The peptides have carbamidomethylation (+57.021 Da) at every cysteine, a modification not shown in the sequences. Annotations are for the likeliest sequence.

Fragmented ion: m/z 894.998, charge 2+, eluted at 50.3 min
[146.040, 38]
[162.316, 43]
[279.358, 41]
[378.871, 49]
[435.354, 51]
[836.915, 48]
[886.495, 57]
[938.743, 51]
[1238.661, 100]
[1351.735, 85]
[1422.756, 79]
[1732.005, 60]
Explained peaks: 1238.661 y10 | 1351.735 y11 +L | 1422.756 y12 +A | 886.495 parent-NH3^2
Peptide: GPIVALEYYPLLIDGR (toss-up)

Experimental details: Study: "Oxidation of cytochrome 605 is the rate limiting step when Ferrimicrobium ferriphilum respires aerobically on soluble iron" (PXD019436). The sample under study is from Ferrimicrobium acidiphilum DSM 19497. The sample: strain: DSM 19497; material: cells. The protein sample was treated with trypsin for digestion. Precursors were fragmented using HCD; instrument: Orbitrap Fusion.